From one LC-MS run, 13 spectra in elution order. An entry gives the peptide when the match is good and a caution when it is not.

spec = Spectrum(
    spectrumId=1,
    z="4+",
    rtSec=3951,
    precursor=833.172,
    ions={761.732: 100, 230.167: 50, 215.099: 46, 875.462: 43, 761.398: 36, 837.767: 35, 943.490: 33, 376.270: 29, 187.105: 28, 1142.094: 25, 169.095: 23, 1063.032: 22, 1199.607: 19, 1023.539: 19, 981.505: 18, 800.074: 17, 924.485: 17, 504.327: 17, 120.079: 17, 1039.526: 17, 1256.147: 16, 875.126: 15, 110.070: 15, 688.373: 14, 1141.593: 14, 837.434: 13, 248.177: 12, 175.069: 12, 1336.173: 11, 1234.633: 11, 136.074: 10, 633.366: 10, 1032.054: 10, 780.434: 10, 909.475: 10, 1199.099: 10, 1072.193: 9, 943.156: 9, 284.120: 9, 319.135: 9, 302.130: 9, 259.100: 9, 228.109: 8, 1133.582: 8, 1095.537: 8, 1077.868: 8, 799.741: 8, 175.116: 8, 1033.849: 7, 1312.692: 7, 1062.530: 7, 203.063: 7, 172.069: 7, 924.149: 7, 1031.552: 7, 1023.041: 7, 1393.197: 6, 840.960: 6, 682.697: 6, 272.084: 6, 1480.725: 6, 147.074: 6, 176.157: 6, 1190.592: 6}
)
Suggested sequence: VDSSNGFLIDGYPREVK[+229.1629]QGEEFEQK[+229.1629]
Est. probability: 99%
Ion assignments:
120.079,Imm-F
136.074,Imm-Y
187.105,a2
215.099,b2
230.167,tag ion
259.100,SNG internal
284.120,b3-H2O
302.130,b3
319.135,NGF internal
376.270,y1
504.327,y2
633.366,y3
761.398,y15+++
780.434,y4
799.741,y16+++
800.074,y16+++ isotope
837.434,y17+++
837.767,y17+++ isotope
875.126,y18+++
875.462,y18+++ isotope
909.475,y5
924.149,y19+++
924.485,y19+++ isotope
943.156,y20+++
1023.041,y13-NH3++
1031.552,y13++
1032.054,y13++ isotope
1095.537,y7
1141.593,y15++
1142.094,y15++ isotope
1190.592,y16-NH3++
1199.099,y16++
1199.607,y16++ isotope

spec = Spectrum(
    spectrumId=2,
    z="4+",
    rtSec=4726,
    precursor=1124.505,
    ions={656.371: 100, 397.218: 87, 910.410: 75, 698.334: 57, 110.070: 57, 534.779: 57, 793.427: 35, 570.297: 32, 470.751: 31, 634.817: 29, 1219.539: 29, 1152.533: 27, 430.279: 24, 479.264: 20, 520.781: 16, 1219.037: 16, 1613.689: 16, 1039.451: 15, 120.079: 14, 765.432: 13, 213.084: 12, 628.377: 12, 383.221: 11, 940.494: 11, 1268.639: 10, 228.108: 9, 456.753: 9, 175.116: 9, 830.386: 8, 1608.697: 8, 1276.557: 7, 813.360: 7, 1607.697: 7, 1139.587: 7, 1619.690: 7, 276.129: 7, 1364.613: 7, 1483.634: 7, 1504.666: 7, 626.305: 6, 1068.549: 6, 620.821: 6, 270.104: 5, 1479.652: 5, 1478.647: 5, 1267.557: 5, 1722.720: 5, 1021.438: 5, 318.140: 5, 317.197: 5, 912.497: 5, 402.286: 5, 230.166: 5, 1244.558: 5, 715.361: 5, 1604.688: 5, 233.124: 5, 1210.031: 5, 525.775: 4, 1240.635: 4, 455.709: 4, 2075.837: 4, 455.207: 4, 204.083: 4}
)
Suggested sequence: [+229.1629]-SLPEHFQAEPYGLEDDTRSLAADDEGGPDLEPDYSTATR via the M+1 peak
Est. probability: 99%
Ion assignments:
110.070,Imm-H
120.079,Imm-F
175.116,y1
213.084,PD internal
230.166,tag ion
270.104,GPD internal
276.129,FQ internal
317.197,b1
318.140,PYG internal
397.218,b5++
402.286,a2
430.279,b2
455.207,PDLE internal
455.709,y8++
470.751,b6++
525.775,b7-H2O++
534.779,b7++
570.297,b8++
626.305,b9-NH3++
628.377,a4
634.817,b9++
656.371,b4
698.334,y6
765.432,a5
793.427,b5
813.360,y7
910.410,y8
912.497,a6
940.494,b6
1021.438,y9-H2O
1039.451,y9
1068.549,b7
1139.587,b8
1152.533,y10
1210.031,y23-H2O++
1219.037,y23++
1219.539,y23++ isotope
1267.557,y11
1276.557,y24++
1364.613,y12
1478.647,y14
1479.652,y14 isotope
1483.634,y28++
1604.688,y30-H2O++
1607.697,y15
1608.697,y15 isotope
1613.689,y30++
1722.720,y16

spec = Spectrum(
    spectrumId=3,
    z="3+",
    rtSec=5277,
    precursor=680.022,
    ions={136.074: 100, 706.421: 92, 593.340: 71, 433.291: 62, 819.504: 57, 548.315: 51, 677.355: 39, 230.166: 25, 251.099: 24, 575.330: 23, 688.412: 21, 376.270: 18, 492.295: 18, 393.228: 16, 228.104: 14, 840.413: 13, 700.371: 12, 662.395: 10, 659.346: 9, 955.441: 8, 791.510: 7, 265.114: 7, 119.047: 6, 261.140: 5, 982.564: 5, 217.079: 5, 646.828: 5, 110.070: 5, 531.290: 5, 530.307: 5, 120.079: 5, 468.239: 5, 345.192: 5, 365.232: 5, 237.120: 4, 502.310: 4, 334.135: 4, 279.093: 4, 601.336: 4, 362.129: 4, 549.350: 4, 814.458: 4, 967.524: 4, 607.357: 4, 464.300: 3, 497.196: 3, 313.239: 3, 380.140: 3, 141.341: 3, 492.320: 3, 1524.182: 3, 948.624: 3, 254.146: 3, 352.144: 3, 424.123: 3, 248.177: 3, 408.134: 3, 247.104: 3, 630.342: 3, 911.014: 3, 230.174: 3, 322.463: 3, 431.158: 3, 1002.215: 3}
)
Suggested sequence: [+229.1629]-YVTLIYTN[+0.9840]YEN[+0.9840]GK[+229.1629]
Est. probability: 99%
Ion assignments:
136.074,Imm-Y
217.079,TN[+0.9840] internal
230.166,tag ion
237.120,YT-CO internal
247.104,YT-H2O internal
251.099,N[+0.9840]Y-CO internal
265.114,YT internal
279.093,N[+0.9840]Y internal
362.129,YTN[+0.9840]-H2O internal
365.232,a1
376.270,y1
380.140,YTN[+0.9840] internal
393.228,b1
408.134,N[+0.9840]YE internal
433.291,y2
464.300,a2
492.295,b2
530.307,y3-H2O
531.290,y3-NH3
548.315,y3
575.330,b3-H2O
593.340,b3
659.346,y4-H2O
677.355,y4
688.412,b4-H2O
706.421,b4
791.510,a5
819.504,b5
840.413,y5
955.441,y6
982.564,b6

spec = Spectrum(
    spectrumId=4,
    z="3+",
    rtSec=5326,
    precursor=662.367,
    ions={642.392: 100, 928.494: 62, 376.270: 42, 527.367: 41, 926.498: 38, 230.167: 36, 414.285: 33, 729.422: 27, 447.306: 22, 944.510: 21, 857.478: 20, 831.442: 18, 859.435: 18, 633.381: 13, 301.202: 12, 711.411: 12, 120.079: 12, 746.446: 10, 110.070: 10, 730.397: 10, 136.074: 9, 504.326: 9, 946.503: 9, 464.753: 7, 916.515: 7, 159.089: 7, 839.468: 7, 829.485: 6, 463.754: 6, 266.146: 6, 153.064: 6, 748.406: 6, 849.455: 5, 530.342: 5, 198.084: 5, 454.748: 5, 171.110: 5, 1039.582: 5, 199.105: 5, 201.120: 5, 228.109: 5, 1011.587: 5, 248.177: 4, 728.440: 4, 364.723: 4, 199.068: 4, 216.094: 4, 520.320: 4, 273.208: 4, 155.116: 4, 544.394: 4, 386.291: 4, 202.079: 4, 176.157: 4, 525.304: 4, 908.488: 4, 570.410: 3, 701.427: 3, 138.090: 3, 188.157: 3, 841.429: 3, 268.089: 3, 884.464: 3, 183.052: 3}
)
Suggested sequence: no confident match

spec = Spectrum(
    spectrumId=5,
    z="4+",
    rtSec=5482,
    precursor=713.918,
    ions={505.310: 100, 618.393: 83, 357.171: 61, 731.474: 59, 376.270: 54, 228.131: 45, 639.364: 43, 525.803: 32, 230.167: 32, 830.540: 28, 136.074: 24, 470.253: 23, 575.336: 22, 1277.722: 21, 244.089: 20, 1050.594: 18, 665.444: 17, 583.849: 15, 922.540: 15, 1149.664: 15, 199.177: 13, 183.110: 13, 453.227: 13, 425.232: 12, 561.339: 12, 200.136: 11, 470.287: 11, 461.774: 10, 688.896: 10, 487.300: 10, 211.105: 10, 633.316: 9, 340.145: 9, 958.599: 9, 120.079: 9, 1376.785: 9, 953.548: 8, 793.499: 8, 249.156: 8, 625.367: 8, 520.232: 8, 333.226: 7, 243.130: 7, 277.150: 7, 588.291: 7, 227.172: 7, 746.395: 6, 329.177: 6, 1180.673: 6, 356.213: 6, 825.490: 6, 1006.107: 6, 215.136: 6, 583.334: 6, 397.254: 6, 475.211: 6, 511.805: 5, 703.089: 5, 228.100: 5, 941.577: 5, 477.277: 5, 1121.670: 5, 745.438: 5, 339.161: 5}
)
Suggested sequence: LNEILYPPLK[+229.1629]QEQVQVLIEK[+229.1629]
Est. probability: 99%
Ion assignments:
136.074,Imm-Y
199.177,IL-CO internal
200.136,a2
211.105,b2-NH3
215.136,EI-CO internal
227.172,IL internal
228.131,b2
230.167,tag ion
243.130,EI internal
244.089,NE internal
249.156,LY-CO internal
277.150,LY internal
329.177,a3
339.161,b3-H2O
340.145,b3-NH3
356.213,EIL internal
357.171,b3
376.270,y1
453.227,b4-NH3
470.253,b4
487.300,y2-H2O
505.310,y2
583.334,b5
618.393,y3
665.444,PPLK[+229.1629] internal
703.089,y14+++
731.474,y4
746.395,b6
793.499,PPLK[+229.1629]Q internal
825.490,PLK[+229.1629]QE internal
830.540,y5
922.540,PPLK[+229.1629]QE internal
941.577,y6-NH3
953.548,PLK[+229.1629]QEQ internal
958.599,y6

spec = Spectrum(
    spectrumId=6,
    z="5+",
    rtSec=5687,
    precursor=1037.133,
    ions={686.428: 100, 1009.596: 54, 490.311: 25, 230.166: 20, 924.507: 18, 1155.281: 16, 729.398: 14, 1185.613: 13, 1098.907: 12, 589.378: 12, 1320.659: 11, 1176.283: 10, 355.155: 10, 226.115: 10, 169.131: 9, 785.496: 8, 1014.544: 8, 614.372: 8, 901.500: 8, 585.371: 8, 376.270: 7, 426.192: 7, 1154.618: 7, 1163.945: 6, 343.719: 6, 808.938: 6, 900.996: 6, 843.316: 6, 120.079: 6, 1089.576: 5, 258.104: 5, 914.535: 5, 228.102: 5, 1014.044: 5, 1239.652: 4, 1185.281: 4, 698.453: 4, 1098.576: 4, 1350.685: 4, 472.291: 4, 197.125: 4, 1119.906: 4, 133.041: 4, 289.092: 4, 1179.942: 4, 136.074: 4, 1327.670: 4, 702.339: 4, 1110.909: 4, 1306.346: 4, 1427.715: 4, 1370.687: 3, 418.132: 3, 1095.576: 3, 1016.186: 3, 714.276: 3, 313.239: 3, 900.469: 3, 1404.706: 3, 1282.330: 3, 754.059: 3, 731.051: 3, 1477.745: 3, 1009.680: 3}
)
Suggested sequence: [+229.1629]-RLDDNLLYLRDALPEYSTFDVNM[+15.9949]K[+229.1629]PVPQEAC[+57.0215]QEVPVNK[+229.1629] via the M+1 peak
Est. probability: 75%
Alternatives: [+229.1629]-RLDDNLLYLRDALPEYSTFDVN[+0.9840]M[+15.9949]K[+229.1629]PVPQEAC[+57.0215]QEVPVNK[+229.1629] (10%)
Either deamidation, or the instrument picked a heavier isotope.
Ion assignments under the best match:
120.079,Imm-F
133.041,Imm-C(cam)
136.074,Imm-Y
169.131,PV-CO internal
197.125,PV internal
226.115,PQ internal
230.166,tag ion
258.104,QE internal
289.092,C[+57.0215]Q internal
343.719,y4++
355.155,PQE internal
376.270,y1
418.132,C[+57.0215]QE internal
426.192,PQEA internal
490.311,y2
589.378,y3
614.372,b3
686.428,y4
714.276,PQEAC[+57.0215]Q internal
729.398,b4
785.496,y5
808.938,b11++
900.996,b13++
901.500,b13++ isotope
914.535,y6
1014.044,b15++
1014.544,b15++ isotope
1095.576,b16++
1119.906,b24+++
1185.281,b26+++
1185.613,b26+++ isotope
1320.659,b20++

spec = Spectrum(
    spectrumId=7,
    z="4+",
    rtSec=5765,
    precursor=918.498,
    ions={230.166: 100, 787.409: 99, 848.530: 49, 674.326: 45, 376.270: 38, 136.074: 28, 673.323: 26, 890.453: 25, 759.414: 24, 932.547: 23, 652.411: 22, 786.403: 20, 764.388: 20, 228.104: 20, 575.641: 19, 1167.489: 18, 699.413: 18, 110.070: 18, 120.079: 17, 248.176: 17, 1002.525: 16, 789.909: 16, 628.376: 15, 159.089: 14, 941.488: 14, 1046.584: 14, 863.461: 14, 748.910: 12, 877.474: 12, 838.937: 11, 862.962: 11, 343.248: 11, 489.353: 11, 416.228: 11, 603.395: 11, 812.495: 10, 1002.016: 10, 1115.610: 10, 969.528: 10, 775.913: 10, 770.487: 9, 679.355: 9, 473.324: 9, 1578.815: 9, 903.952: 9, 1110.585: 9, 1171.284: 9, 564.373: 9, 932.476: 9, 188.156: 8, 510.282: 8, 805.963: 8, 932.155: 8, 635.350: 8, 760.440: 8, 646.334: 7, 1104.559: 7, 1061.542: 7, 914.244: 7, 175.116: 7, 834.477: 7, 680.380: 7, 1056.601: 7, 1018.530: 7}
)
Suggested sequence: [+229.1629]-LYEEVRIPYGEPMPVGFEEK[+229.1629]PVYIK[+229.1629] via the M+1 peak
Est. probability: 99%
Ion assignments:
120.079,Imm-F
136.074,Imm-Y
230.166,tag ion
343.248,b1
376.270,y1
489.353,y2
510.282,b6++
603.395,y6++
635.350,b3
652.411,y3
764.388,b4
789.909,b11++
805.963,y9++
834.477,y10++
848.530,y5
863.461,b5
903.952,b13++
932.547,y12++
941.488,b20+++
969.528,y21+++
1002.016,b15++
1002.525,b6-NH3
1046.584,y14++
1115.610,b7-NH3
1578.815,b11

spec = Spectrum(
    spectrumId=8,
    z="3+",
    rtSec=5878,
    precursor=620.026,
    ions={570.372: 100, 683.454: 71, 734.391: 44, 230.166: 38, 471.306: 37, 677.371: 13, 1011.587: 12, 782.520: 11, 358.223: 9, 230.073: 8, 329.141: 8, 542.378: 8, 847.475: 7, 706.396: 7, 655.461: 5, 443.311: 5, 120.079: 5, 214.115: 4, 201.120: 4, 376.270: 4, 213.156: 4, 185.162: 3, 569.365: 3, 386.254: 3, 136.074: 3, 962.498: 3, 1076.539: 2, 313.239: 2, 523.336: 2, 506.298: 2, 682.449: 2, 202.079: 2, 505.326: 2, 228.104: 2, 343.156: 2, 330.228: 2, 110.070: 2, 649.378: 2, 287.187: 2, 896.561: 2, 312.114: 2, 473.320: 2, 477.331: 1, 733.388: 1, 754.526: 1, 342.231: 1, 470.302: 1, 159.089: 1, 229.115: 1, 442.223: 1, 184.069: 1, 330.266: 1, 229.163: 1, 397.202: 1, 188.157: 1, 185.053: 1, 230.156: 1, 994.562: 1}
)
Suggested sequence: [+229.1629]-GALVIVNDLGGD[-18.0106]FK[+229.1629]
Est. probability: 85%
Ion assignments:
120.079,Imm-F
185.162,LV-CO internal
201.120,DL-CO internal
202.079,ND-CO internal
213.156,LV internal
214.115,VN internal
229.115,DL internal
230.073,ND internal
230.166,tag ion
287.187,b1
329.141,VND internal
330.228,a2
343.156,NDL internal
358.223,b2
376.270,y1
442.223,IVND internal
443.311,a3
471.306,b3
505.326,y2-H2O
523.336,y2
542.378,a4
570.372,b4
655.461,a5
677.371,y4
683.454,b5
734.391,y5
754.526,a6
782.520,b6
847.475,y6
896.561,b7
962.498,y7
994.562,b8-NH3
1011.587,b8
1076.539,y8

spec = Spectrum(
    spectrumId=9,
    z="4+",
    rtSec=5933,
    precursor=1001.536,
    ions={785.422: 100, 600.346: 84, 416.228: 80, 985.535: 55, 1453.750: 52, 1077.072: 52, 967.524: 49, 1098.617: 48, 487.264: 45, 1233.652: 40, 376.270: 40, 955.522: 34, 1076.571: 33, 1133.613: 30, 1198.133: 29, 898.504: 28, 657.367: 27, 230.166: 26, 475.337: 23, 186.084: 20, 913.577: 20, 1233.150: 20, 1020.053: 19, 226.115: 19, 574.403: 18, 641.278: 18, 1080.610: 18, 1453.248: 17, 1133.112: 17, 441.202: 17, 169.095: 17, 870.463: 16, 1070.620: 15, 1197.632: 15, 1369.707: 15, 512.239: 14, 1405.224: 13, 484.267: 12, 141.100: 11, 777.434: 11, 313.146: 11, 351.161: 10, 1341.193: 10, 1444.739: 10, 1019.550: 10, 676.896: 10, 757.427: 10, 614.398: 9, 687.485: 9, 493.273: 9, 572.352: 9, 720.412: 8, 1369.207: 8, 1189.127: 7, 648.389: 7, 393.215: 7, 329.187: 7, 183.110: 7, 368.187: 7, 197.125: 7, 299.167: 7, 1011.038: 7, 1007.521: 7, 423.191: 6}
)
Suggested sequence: [+229.1629]-AN[+0.9840]AIGQISLPAGSQAEINQGLWNSGPREPEIVVK[+229.1629]
Est. probability: 98%
Ion assignments:
141.100,PA-CO internal
169.095,PA internal
186.084,GQ internal
226.115,PAG internal
230.166,tag ion
299.167,IGQ internal
313.146,PAGS internal
376.270,y1
416.228,b2
441.202,PAGSQ internal
475.337,y2
487.264,b3
512.239,REPE internal
572.352,a4
574.403,y3
600.346,b4
648.389,y9++
657.367,b5
676.896,y10++
687.485,y4
720.412,y11++
757.427,a6
777.434,y12++
785.422,b6
870.463,y13++
898.504,b7
913.577,y6
955.522,y15++
967.524,b8-H2O
985.535,b8
1011.038,y16-NH3++
1019.550,y16++
1020.053,y16++ isotope
1070.620,a9
1076.571,y17++
1077.072,y17++ isotope
1080.610,b9-H2O
1098.617,b9
1133.112,y18++
1133.613,y18++ isotope
1189.127,y19-NH3++
1197.632,y19++
1198.133,y19++ isotope
1233.150,y20++
1233.652,y20++ isotope
1369.207,y23++
1369.707,y23++ isotope
1444.739,y25-NH3++
1453.248,y25++
1453.750,y25++ isotope

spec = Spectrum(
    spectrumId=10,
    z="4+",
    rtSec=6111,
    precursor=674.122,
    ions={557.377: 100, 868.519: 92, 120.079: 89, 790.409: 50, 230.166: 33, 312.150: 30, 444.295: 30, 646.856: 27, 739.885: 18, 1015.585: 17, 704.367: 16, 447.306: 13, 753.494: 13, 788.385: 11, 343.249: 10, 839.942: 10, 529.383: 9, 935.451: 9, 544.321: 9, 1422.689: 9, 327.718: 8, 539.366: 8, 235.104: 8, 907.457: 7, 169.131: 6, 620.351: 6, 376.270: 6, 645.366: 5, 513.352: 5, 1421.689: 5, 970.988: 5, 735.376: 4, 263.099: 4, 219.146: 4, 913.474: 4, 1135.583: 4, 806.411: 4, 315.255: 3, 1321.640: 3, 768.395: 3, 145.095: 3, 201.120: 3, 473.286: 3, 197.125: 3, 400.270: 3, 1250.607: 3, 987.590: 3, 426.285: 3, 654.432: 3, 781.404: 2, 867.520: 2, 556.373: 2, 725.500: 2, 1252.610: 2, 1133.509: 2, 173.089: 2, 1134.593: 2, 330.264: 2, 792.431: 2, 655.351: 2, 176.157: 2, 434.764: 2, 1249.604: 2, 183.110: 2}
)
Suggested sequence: [+229.1629]-ITLPVDFVTADK[+229.1629]FDEN[-17.0265]AK[+229.1629]
Est. probability: 75%
Ion assignments:
120.079,Imm-F
145.095,TA-CO internal
169.131,PV-CO internal
173.089,TA internal
183.110,VT-H2O internal
197.125,PV internal
201.120,VT internal
230.166,tag ion
235.104,DF-CO internal
263.099,DF internal
312.150,PVD internal
315.255,a1
343.249,b1
376.270,y1
426.285,b2-H2O
444.295,b2
447.306,y2
473.286,DK[+229.1629] internal
529.383,a3
539.366,b3-H2O
544.321,y3
557.377,b3
620.351,DK[+229.1629]F internal
645.366,TADK[+229.1629] internal
646.856,y7++
654.432,b4
655.351,y4-H2O
704.367,y8++
725.500,a5
735.376,DK[+229.1629]FD internal
739.885,y9++
753.494,b5
781.404,y10-H2O++
788.385,y5
790.409,y10++
839.942,y11++
868.519,b6
913.474,y12++
935.451,y6
970.988,y13++
987.590,a7
1015.585,b7

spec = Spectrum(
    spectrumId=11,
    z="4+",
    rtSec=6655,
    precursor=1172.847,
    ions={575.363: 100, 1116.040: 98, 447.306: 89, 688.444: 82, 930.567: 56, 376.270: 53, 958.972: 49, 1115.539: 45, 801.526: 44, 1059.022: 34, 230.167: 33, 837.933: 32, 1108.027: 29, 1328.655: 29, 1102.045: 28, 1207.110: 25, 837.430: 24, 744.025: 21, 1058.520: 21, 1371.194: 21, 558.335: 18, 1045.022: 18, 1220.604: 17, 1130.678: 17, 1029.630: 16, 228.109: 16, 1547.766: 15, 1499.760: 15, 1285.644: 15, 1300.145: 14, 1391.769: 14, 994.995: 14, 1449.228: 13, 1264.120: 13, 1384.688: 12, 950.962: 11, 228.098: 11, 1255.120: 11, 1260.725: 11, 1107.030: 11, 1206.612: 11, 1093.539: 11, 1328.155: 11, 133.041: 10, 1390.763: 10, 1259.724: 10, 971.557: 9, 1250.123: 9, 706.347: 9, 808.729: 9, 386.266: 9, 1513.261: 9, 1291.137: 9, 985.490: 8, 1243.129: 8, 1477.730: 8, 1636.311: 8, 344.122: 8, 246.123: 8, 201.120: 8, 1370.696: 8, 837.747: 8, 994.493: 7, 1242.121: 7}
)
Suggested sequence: [+229.1629]-RLTELEATVRC[+57.0215]DQDAQNPLSAGLQGAC[+57.0215]LMETVELLQAK[+229.1629] via the M+1 peak
Est. probability: 75%
Alternatives: [+229.1629]-RLTELEATVRC[+57.0215]DQDAQNPLSAGLQ[+0.9840]GAC[+57.0215]LMETVELLQAK[+229.1629] (25%)
Either deamidation, or the instrument picked a heavier isotope.
Ion assignments under the best match:
133.041,Imm-C(cam)
201.120,TV internal
230.167,tag ion
376.270,y1
386.266,b1
447.306,y2
558.335,y3-NH3
575.363,y3
688.444,y4
744.025,b17+++
801.526,y5
837.430,b12++
837.933,b12++ isotope
930.567,y6
958.972,b14++
971.557,b6
985.490,b15-H2O++
994.493,b15++
994.995,b15++ isotope
1029.630,y7
1058.520,b16++
1059.022,b16++ isotope
1107.030,b17-NH3++
1115.539,b17++
1116.040,b17++ isotope
1130.678,y8
1220.604,b19++
1255.120,b20-H2O++
1259.724,y9
1260.725,y9 isotope
1264.120,b20++
1291.137,b21-NH3++
1328.155,b22++
1328.655,b22++ isotope
1384.688,b23++
1390.763,y10
1391.769,y10 isotope

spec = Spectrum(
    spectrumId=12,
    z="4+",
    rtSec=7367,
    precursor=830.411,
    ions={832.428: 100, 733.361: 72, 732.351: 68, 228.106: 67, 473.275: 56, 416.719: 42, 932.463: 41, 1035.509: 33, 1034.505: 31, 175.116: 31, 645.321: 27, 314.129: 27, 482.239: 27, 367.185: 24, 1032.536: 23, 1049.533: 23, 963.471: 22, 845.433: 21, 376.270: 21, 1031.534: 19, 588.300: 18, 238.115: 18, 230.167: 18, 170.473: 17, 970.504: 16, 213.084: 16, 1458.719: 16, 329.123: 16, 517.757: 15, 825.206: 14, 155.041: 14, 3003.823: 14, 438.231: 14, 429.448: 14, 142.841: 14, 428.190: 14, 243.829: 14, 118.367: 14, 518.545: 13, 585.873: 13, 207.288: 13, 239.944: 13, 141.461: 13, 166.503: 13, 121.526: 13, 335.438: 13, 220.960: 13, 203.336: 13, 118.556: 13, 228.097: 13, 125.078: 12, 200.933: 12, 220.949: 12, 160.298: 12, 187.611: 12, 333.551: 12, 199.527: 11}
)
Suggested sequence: [+229.1629]-M[+15.9949]GVEAVMALLEGTPDTPAC[+57.0215]VVSLSGN[+0.9840]QAVR
Est. probability: 90%
Ion assignments:
175.116,y1
213.084,PD internal
230.167,tag ion
314.129,TPD internal
329.123,PAC[+57.0215] internal
428.190,PAC[+57.0215]V internal
473.275,y4
588.300,y5
645.321,y6
732.351,y7
733.361,b5
832.428,b6
845.433,y8
932.463,y9
963.471,b7
970.504,b8-CH4SO
1031.534,y10
1032.536,y10 isotope
1034.505,b8
1035.509,b8 isotope
1458.719,y14

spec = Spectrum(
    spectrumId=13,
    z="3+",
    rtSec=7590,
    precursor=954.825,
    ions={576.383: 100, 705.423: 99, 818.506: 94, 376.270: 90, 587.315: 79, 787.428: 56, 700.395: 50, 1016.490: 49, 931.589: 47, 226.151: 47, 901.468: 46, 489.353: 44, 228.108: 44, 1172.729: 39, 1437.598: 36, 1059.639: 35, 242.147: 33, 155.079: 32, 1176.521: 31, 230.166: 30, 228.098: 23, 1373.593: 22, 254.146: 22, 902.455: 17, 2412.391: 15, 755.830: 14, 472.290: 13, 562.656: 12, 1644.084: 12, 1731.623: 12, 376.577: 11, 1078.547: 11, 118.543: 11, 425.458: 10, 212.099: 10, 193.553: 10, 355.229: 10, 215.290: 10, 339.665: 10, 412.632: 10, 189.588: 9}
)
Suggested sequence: [+229.1629]-ELDLSNN[+0.9840]C[+57.0215]M[+15.9949]GGPGVLQLLESLK[+229.1629]
Est. probability: 50%
Alternatives: [+229.1629]-ELDLSN[+0.9840]NC[+57.0215]M[+15.9949]GGPGVLQLLESLK[+229.1629] (45%)
Positional isomers that this scan does not fully resolve.
Ion assignments under the best match:
155.079,GP internal
212.099,GGP internal
230.166,tag ion
242.147,LQ internal
254.146,PGV internal
355.229,LQL internal
376.270,y1
472.290,b2
489.353,y2
576.383,y3
587.315,b3
700.395,b4
705.423,y4
787.428,b5
818.506,y5
901.468,b6
931.589,y6
1016.490,b7
1059.639,y7
1172.729,y8
1176.521,b8
1373.593,b11-CH4SO
1437.598,b11

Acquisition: Species: Mus musculus. Enzyme: trypsin. For these measurements the instrument was Orbitrap Exploris 240 and fragmentation was done by HCD.